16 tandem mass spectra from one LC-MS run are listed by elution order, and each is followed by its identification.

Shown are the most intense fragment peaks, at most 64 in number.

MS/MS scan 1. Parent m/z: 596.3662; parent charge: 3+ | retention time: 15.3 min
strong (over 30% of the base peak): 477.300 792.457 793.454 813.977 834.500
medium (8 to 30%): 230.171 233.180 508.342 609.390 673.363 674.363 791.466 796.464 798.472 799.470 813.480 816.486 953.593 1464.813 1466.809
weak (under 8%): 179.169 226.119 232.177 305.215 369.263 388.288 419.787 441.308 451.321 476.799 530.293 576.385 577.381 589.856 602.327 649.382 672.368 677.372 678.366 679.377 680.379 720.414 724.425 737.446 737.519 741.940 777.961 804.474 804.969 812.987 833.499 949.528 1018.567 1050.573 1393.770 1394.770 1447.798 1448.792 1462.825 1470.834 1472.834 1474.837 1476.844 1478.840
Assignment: [TMTpro]-K[TMTpro]TDPQTGK[TMTpro]
Probability: 99%
Chemical formula: C60[13C]21H138N14[15N]6O23 | Calculated monoisotopic mass: 1786.0770 Da
Ions assigned: y1 = 451.321; y2 = 508.342; y3 = 609.390; y4 = 737.446; y5 = 834.500; y6 = 949.528; y7 = 1050.573; b1 = 737.519; b1^2+ = 369.263; b2^2+ = 419.787; b3 = 953.593; b3^2+ = 477.300; b5^2+ = 589.856; y5-H2O = 816.486; int PQ = 226.119; intact tag = 305.215

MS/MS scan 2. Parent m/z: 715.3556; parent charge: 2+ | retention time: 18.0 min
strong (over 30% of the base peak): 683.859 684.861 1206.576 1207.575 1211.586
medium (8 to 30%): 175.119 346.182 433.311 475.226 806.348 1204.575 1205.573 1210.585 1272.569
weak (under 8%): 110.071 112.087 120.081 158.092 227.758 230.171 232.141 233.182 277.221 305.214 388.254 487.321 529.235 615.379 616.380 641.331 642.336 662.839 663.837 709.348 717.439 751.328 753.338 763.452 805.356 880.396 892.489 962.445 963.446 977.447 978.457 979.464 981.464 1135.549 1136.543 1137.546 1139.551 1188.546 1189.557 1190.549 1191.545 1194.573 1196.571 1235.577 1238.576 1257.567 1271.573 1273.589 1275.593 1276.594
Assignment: [TMTpro]-M[Oxidation]VQFEENGR
Probability: 90%
Chemical formula: C54[13C]7H97N15[15N]2O20S | Calculated monoisotopic mass: 1428.6992 Da
Ions assigned: y1 = 175.119; y2 = 232.141; y3 = 346.182; y4 = 475.226; y6 = 751.328; y8 = 978.457; y1-NH3 = 158.092; b2-CH4SO = 487.321; b3-CH4SO = 615.379; b8-NH3 = 1238.576; immonium R-NH3 = 112.087; immonium F = 120.081; intact tag = 305.214

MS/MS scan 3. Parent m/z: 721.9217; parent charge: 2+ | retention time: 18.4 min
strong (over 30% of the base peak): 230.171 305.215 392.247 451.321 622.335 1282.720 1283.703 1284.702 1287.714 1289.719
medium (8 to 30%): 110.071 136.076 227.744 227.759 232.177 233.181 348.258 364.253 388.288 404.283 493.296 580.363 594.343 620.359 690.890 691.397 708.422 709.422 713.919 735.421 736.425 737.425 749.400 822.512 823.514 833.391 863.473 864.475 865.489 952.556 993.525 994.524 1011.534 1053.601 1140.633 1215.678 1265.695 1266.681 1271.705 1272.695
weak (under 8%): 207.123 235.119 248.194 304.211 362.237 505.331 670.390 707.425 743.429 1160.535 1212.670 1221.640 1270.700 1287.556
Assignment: [TMTpro]-STELQEK[TMTpro]
Probability: 99%
Chemical formula: C50[13C]14H109N11[15N]4O21 | Calculated monoisotopic mass: 1441.8274 Da
Ions assigned: y1 = 451.321; y2 = 580.363; y3 = 708.422; b1 = 392.247; b2 = 493.296; b3 = 622.335; b4 = 735.421; b5 = 863.473; y3-NH3 = 691.397; a1 = 364.253; a3 = 594.343; a4 = 707.425; intact tag = 305.215

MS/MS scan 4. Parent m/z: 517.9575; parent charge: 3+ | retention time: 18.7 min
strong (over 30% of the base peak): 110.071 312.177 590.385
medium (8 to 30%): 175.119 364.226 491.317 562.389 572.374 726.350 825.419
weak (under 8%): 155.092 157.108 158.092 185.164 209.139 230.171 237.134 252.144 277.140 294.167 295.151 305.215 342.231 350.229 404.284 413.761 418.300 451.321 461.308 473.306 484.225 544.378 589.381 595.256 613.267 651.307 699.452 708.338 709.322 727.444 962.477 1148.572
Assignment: [TMTpro]-VSVHVIEGDHR
Probability: 99%
Chemical formula: C61[13C]7H111N19[15N]2O20 | Calculated monoisotopic mass: 1550.8490 Da
Ions assigned: y1 = 175.119; y2 = 312.177; y4 = 484.225; y5 = 613.267; y6 = 726.350; y7 = 825.419; y8 = 962.477; y10 = 1148.572; b1 = 404.284; b2 = 491.317; b3 = 590.385; b4 = 727.444; b4^2+ = 364.226; b5^2+ = 413.761; y1-H2O = 157.108; y1-NH3 = 158.092; y2-H2O = 294.167; y2-NH3 = 295.151; y5-H2O = 595.256; y6-H2O = 708.338; y6-NH3 = 709.322; b2-H2O = 473.306; b3-H2O = 572.374; a3 = 562.389; int VH-CO = 209.139; int VH = 237.134; immonium H = 110.071; intact tag = 305.215

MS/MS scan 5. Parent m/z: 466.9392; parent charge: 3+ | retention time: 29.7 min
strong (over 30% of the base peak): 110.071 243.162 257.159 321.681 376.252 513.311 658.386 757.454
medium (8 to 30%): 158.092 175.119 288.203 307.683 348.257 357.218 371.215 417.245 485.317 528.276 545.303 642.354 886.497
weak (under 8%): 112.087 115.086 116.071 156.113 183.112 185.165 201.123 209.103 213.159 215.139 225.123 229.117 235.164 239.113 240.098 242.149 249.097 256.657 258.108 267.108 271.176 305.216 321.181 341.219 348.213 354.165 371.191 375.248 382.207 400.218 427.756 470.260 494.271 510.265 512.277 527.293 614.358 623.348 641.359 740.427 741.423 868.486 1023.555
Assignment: [TMTpro]-AHEVLQELR
Probability: 99%
Chemical formula: C55[13C]7H104N16[15N]2O18 | Calculated monoisotopic mass: 1397.7952 Da
Ions assigned: y1 = 175.119; y2 = 288.203; y3 = 417.245; y4 = 545.303; y5 = 658.386; y6 = 757.454; y7 = 886.497; y8 = 1023.555; y8^2+ = 512.277; b1 = 376.252; b2 = 513.311; b2^2+ = 257.159; b3 = 642.354; b3^2+ = 321.681; b4 = 741.423; b4^2+ = 371.215; b5^2+ = 427.756; y1-NH3 = 158.092; y2-NH3 = 271.176; y3-NH3 = 400.218; y4-H2O = 527.293; y4-NH3 = 528.276; y5-NH3 = 641.359; y5-NH3^2+ = 321.181; y6-NH3 = 740.427; y7-H2O = 868.486; a1 = 348.257; a2 = 485.317; a3 = 614.358; int VL-CO = 185.165; int EV-CO = 201.123; int VL = 213.159; int EV = 229.117; int HE-CO = 239.113; int QE-H2O = 240.098; int LQ = 242.149; int HE-H2O = 249.097; int QE = 258.108; int HE = 267.108; int VLQ = 341.219; int LQE = 371.191; int EVLQ = 470.260; immonium H = 110.071; immonium R-NH3 = 112.087; intact tag = 305.216

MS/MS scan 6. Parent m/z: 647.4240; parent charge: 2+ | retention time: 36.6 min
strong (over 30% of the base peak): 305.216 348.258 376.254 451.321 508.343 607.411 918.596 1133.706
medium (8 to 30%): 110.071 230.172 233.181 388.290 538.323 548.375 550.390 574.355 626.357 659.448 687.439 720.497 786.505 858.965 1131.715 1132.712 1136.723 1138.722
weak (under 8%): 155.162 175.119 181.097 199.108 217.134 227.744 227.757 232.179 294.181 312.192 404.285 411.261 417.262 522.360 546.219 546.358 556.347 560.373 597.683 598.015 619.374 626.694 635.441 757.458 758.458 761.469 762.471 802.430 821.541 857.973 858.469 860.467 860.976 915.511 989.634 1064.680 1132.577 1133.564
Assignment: [TMTpro]-APTIVGK[TMTpro]
Probability: 99%
Chemical formula: C47[13C]14H106N10[15N]4O15 | Calculated monoisotopic mass: 1292.8313 Da
Ions assigned: y1 = 451.321; y2 = 508.343; y3 = 607.411; y4 = 720.497; y5 = 821.541; y6 = 918.596; b1 = 376.254; b3 = 574.355; b4 = 687.439; b5 = 786.505; b3-H2O = 556.347; a1 = 348.258; a3 = 546.358; int PT-H2O = 181.097; int PT = 199.108; int PTI-H2O = 294.181; int PTI = 312.192; int PTIV = 411.261; intact tag = 305.216

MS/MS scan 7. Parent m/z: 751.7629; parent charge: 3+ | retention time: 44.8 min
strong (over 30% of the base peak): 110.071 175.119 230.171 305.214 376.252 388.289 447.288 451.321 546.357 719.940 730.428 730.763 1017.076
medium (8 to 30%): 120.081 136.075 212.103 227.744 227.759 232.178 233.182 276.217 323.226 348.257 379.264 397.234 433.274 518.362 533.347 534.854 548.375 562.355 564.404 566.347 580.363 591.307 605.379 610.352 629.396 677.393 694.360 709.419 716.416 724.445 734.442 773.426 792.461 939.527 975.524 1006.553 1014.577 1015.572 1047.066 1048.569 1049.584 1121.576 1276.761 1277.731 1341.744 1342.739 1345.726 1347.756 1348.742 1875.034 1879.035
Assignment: [TMTpro]-AAVM[Oxidation]VYDDANK[TMTpro]K[TMTpro]
Probability: 99%
Chemical formula: C81[13C]21H168N18[15N]6O29S | Calculated monoisotopic mass: 2252.2656 Da
Ions assigned: y1 = 451.321; y4^2+ = 534.854; y11^2+ = 939.527; b1 = 376.252; b2 = 447.288; b3 = 546.357; b5 = 792.461; b4-CH4SO = 629.396; b7-CH4SO = 1006.553; b8-CH4SO = 1121.576; a1 = 348.257; a3 = 518.362; precursor-CH4SO^3+ = 730.428; immonium Y = 136.075; intact tag = 305.214; precursor-CH4SO^3+ isotope = 730.763

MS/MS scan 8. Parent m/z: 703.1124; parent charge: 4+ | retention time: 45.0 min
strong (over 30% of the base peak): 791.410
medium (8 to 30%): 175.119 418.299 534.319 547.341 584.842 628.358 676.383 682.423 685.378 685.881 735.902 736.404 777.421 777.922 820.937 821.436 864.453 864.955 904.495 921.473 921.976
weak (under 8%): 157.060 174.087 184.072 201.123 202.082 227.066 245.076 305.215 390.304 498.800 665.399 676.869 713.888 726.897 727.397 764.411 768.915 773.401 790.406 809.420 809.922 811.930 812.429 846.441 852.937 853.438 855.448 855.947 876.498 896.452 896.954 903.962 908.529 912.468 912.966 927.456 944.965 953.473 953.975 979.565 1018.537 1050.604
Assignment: [TMTpro]-LEEDINSSM[Oxidation]TNSTAASRPPVTLR
Probability: 99%
Chemical formula: C110[13C]7H198N32[15N]2O43S | Calculated monoisotopic mass: 2808.4248 Da
Ions assigned: y1 = 175.119; y6 = 682.423; y9^2+ = 498.800; y10^2+ = 534.319; y11^2+ = 584.842; y12^2+ = 628.358; y13^2+ = 685.378; y14^2+ = 735.902; y15^2+ = 809.420; y16^2+ = 852.937; y17^2+ = 896.452; y18^2+ = 953.473; b1 = 418.299; b2 = 547.341; b3 = 676.383; b4 = 791.410; b5 = 904.495; b6 = 1018.537; y6-NH3 = 665.399; y8-NH3 = 908.529; y9-NH3 = 979.565; y10-NH3 = 1050.604; y13-NH3^2+ = 676.869; y14-H2O^2+ = 726.897; y14-NH3^2+ = 727.397; y15-CH4SO^2+ = 777.421; y16-CH4SO^2+ = 820.937; y17-CH4SO^2+ = 864.453; y18-CH4SO^2+ = 921.473; y18-NH3^2+ = 944.965; b4-H2O = 773.401; a1 = 390.304; a5 = 876.498; int NS-CO = 174.087; int NS-H2O = 184.072; int VT = 201.123; int NS = 202.082; int ED-H2O = 227.066; int ED = 245.076; intact tag = 305.215; y13^2+ isotope = 685.881; y14^2+ isotope = 736.404; y15-CH4SO^2+ isotope = 777.922; y15^2+ isotope = 809.922; y16-CH4SO^2+ isotope = 821.436; y16^2+ isotope = 853.438; y17-CH4SO^2+ isotope = 864.955; y17^2+ isotope = 896.954; y18-CH4SO^2+ isotope = 921.976; y18^2+ isotope = 953.975

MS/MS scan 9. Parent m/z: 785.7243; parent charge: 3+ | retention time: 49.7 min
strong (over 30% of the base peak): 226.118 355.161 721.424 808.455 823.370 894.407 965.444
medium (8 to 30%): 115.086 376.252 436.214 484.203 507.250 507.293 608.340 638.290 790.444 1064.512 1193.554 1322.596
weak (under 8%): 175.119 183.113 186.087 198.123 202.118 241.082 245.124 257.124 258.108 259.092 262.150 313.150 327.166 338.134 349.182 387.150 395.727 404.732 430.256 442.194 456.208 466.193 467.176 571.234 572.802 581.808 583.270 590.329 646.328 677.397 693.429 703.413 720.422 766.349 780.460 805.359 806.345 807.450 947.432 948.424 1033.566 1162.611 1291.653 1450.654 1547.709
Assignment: [TMTpro]-AMTLSPQEEVAAGQMASSSR
Probability: 99%
Chemical formula: C90[13C]7H164N26[15N]2O35S2 | Calculated monoisotopic mass: 2354.1531 Da
Ions assigned: y1 = 175.119; y2 = 262.150; y3 = 349.182; y4 = 436.214; y5 = 507.250; y6 = 638.290; y7 = 766.349; y8 = 823.370; y9 = 894.407; y10 = 965.444; y11 = 1064.512; y12 = 1193.554; y13 = 1322.596; y14 = 1450.654; y15 = 1547.709; b1 = 376.252; b2 = 507.293; b3 = 608.340; b4 = 721.424; b5 = 808.455; b7 = 1033.566; b8 = 1162.611; b9 = 1291.653; y2-NH3 = 245.124; y8-H2O = 805.359; y8-NH3 = 806.345; y10-H2O = 947.432; y10-NH3 = 948.424; b3-H2O = 590.329; b4-H2O = 703.413; b5-H2O = 790.444; a4 = 693.429; a5 = 780.460; int GQ = 186.087; int PQ-CO = 198.123; int PQ = 226.118; int EE-H2O = 241.082; int AGQ = 257.124; int QE = 258.108; int EE = 259.092; int SPQ = 313.150; int PQE = 355.161; int QEE = 387.150; int SPQE = 442.194; int PQEE = 484.203; int PQEEV = 583.270

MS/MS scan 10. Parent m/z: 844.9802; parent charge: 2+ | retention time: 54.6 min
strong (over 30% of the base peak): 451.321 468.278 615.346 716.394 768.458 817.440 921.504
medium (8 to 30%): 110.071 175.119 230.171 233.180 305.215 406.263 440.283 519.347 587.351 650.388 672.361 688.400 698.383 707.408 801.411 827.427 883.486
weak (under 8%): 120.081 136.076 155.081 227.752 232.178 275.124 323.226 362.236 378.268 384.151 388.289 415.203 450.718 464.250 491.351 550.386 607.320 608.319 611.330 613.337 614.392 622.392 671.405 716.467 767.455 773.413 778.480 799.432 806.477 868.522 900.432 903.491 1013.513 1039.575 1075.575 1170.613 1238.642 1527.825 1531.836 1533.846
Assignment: [TMTpro]-TLMGVDPGYK[TMTpro]
Probability: 99%
Chemical formula: C64[13C]14H127N13[15N]4O21S | Calculated monoisotopic mass: 1687.9464 Da
Ions assigned: y1 = 451.321; y3 = 671.405; y4 = 768.458; y5 = 883.486; y7 = 1039.575; y8 = 1170.613; b1 = 406.263; b2 = 519.347; b3 = 650.388; b4 = 707.408; b5 = 806.477; b6 = 921.504; b8 = 1075.575; b9 = 1238.642; b6-H2O = 903.491; a1 = 378.268; a2 = 491.351; a3 = 622.392; a5 = 778.480; immonium Y = 136.076; intact tag = 305.215

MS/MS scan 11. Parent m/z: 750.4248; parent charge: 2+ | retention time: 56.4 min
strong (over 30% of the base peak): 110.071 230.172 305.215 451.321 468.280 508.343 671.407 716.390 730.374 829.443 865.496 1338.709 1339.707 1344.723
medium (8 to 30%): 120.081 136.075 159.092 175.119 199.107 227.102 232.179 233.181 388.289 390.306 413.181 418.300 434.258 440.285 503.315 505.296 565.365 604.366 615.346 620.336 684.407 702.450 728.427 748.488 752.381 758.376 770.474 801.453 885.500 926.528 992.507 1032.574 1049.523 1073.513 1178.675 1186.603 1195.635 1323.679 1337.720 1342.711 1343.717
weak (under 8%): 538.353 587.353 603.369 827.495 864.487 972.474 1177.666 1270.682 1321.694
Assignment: [TMTpro]-YFDVYGK[TMTpro]
Probability: 99%
Chemical formula: C60[13C]14H108N10[15N]4O18 | Calculated monoisotopic mass: 1498.8317 Da
Ions assigned: y1 = 451.321; y2 = 508.343; y3 = 671.407; y4 = 770.474; y5 = 885.500; y6 = 1032.574; b1 = 468.280; b2 = 615.346; b3 = 730.374; b4 = 829.443; b5 = 992.507; b6 = 1049.523; a1 = 440.285; a2 = 587.353; a4 = 801.453; immonium F = 120.081; immonium Y = 136.075; intact tag = 305.215

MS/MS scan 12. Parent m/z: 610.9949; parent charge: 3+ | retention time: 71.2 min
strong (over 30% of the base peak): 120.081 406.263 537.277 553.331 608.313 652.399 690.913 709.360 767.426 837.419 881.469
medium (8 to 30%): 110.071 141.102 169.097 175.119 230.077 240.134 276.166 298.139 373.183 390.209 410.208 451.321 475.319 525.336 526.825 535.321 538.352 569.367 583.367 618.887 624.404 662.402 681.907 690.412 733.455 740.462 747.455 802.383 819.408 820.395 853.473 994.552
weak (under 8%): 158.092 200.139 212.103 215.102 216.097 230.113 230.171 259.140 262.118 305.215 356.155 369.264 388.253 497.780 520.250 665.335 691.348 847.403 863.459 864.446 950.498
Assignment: [TMTpro]-TFVDNIQTAFNTR
Probability: 99%
Chemical formula: C75[13C]7H128N20[15N]2O25 | Calculated monoisotopic mass: 1829.9597 Da
Ions assigned: y1 = 175.119; y2 = 276.166; y3 = 390.209; y4 = 537.277; y5 = 608.313; y6 = 709.360; y7 = 837.419; y8 = 950.498; b1 = 406.263; b2 = 553.331; b3 = 652.399; b4 = 767.426; b5 = 881.469; b6 = 994.552; y1-NH3 = 158.092; y2-NH3 = 259.140; y3-NH3 = 373.183; y4-NH3 = 520.250; y6-H2O = 691.348; y7-H2O = 819.408; y7-NH3 = 820.395; y7-H2O^2+ = 410.208; b2-H2O = 535.321; b5-H2O = 863.459; b5-NH3 = 864.446; a2 = 525.336; a3 = 624.404; a5 = 853.473; int QT-H2O = 212.103; int VD = 215.102; int NT = 216.097; int DN = 230.077; int QT = 230.113; int FN = 262.118; immonium F = 120.081; intact tag = 305.215

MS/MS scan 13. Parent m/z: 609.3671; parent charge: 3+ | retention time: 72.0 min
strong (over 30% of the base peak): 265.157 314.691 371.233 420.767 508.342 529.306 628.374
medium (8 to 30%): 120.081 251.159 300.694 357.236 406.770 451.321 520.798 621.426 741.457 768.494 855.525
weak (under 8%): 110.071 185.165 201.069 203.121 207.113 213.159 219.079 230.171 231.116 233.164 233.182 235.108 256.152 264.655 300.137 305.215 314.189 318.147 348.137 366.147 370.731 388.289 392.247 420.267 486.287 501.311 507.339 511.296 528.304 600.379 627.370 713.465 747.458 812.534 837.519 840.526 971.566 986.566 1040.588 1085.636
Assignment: [TMTpro]-SHVLVMSFIGK[TMTpro]
Probability: 99%
Chemical formula: C72[13C]14H142N16[15N]4O20S | Calculated monoisotopic mass: 1825.0781 Da
Ions assigned: y1 = 451.321; y2 = 508.342; y3 = 621.426; y4 = 768.494; y5 = 855.525; y6 = 986.566; y7 = 1085.636; b1 = 392.247; b2 = 529.306; b2^2+ = 265.157; b3 = 628.374; b3^2+ = 314.691; b4 = 741.457; b4^2+ = 371.233; b5 = 840.526; b5^2+ = 420.767; b6 = 971.566; b6^2+ = 486.287; y5-H2O = 837.519; b2-H2O = 511.296; b2-H2O^2+ = 256.152; b7-H2O = 1040.588; b7-H2O^2+ = 520.798; a2 = 501.311; a3 = 600.379; a4 = 713.465; a5 = 812.534; int VL-CO = 185.165; int MS-H2O = 201.069; int VM-CO = 203.121; int SF-CO = 207.113; int VL = 213.159; int MS = 219.079; int VM = 231.116; int SF = 235.108; int VMS-H2O = 300.137; int VMS = 318.147; int MSF-H2O = 348.137; int MSF = 366.147; immonium H = 110.071; immonium F = 120.081; intact tag = 305.215

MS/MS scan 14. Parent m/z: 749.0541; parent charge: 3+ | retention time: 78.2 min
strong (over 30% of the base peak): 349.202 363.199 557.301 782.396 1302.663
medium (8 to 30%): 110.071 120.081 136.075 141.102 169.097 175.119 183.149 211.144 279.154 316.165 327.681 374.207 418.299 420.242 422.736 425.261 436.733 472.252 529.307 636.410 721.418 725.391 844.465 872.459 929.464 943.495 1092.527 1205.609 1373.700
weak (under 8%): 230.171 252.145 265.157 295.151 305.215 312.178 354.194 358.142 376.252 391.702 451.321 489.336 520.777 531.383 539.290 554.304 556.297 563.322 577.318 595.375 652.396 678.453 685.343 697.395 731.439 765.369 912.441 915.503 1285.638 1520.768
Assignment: [TMTpro]-DHPAFAPLYFPMELHR
Probability: 99%
Chemical formula: C100[13C]7H154N24[15N]2O25S | Calculated monoisotopic mass: 2244.1475 Da
Ions assigned: y1 = 175.119; y2 = 312.178; y3 = 425.261; y4 = 554.304; y5 = 685.343; y6 = 782.396; y6^2+ = 391.702; y7 = 929.464; y8 = 1092.527; y9 = 1205.609; y10 = 1302.663; y11 = 1373.700; y12 = 1520.768; b1 = 420.242; b2 = 557.301; b2^2+ = 279.154; b3^2+ = 327.681; b4 = 725.391; b4^2+ = 363.199; b5 = 872.459; b5^2+ = 436.733; b6 = 943.495; b6^2+ = 472.252; b7^2+ = 520.777; b8^2+ = 577.318; y2-NH3 = 295.151; y6-NH3 = 765.369; y7-NH3 = 912.441; y10-NH3 = 1285.638; b2-H2O = 539.290; b4-H2O^2+ = 354.194; a2 = 529.307; a4 = 697.395; a5 = 844.465; a6 = 915.503; int PA-CO = 141.102; int PA = 169.097; int PL-CO = 183.149; int PL = 211.144; int PAF = 316.165; int PME = 358.142; int PLY = 374.207; immonium H = 110.071; immonium F = 120.081; immonium Y = 136.075; intact tag = 305.215

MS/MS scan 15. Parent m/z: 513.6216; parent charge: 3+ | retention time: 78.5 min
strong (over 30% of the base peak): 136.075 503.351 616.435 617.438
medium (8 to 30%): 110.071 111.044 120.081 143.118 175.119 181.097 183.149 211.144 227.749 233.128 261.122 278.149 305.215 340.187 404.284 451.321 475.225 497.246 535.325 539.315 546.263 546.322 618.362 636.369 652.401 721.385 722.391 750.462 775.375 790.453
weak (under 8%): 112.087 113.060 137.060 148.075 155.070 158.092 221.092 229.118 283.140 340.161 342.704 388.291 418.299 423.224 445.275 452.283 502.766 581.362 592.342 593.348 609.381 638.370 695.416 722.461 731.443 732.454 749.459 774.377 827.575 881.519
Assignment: [TMTpro]-FSLIDLAGNER
Probability: 90%
Chemical formula: C62[13C]7H112N16[15N]2O21 | Calculated monoisotopic mass: 1537.8425 Da
Ions assigned: y1 = 175.119; y4 = 475.225; y5 = 546.263; y7 = 774.377; b1 = 452.283; b2 = 539.315; b3 = 652.401; y1-NH3 = 158.092; immonium R-NH3 = 112.087; immonium F = 120.081; intact tag = 305.215

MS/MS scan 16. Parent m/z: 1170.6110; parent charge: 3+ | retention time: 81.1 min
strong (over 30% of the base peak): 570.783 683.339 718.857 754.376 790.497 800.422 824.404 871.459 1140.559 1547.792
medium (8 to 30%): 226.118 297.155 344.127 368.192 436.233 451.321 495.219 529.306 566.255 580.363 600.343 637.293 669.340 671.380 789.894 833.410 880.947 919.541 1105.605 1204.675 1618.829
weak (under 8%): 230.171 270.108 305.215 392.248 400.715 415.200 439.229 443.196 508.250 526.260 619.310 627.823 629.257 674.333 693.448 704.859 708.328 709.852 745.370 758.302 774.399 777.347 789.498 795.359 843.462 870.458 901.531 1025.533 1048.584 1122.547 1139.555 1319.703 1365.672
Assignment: [TMTpro]-SHAAEAPGDPQAAASLLAPMDVGEEPLEK[TMTpro]
Probability: 99%
Chemical formula: C140[13C]14H247N35[15N]4O51S | Calculated monoisotopic mass: 3508.8005 Da
Ions assigned: y1 = 451.321; y2 = 580.363; y3 = 693.448; y4 = 790.497; y5 = 919.541; y6 = 1048.584; y7 = 1105.605; y8 = 1204.675; y9 = 1319.703; y11 = 1547.792; y11^2+ = 774.399; y12 = 1618.829; b1 = 392.248; b2 = 529.306; b3 = 600.343; b4 = 671.380; b5 = 800.422; b5^2+ = 400.715; b6 = 871.459; b6^2+ = 436.233; b8 = 1025.533; b9 = 1140.559; b9^2+ = 570.783; b10^2+ = 619.310; b11 = 1365.672; b11^2+ = 683.339; b12^2+ = 718.857; b13^2+ = 754.376; b14^2+ = 789.894; b15^2+ = 833.410; y5-H2O = 901.531; b9-H2O = 1122.547; b11-H2O^2+ = 674.333; b12-H2O^2+ = 709.852; b13-H2O^2+ = 745.370; b15-H2O^2+ = 824.404; b16-H2O^2+ = 880.947; a6 = 843.462; int PQ = 226.118; int PGD = 270.108; int PQA = 297.155; int PMD = 344.127; int PQAA = 368.192; int PQAAA = 439.229; int PMDV = 443.196; int PGDPQ = 495.219; int PQAAAS = 526.260; int PGDPQA = 566.255; int PMDVGE = 629.257; intact tag = 305.215

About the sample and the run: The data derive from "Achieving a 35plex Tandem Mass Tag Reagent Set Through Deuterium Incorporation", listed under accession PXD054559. Sample origin: Homo sapiens. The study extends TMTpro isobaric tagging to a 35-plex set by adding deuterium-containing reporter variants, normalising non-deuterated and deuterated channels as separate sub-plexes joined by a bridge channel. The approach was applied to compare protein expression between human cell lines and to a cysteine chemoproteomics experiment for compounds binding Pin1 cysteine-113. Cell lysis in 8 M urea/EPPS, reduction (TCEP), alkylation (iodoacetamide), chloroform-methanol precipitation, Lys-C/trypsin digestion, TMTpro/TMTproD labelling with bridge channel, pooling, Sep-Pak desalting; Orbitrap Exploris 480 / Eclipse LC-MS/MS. Recorded for this sample: material: cells. enzyme=trypsin. Fragmentation by HCD.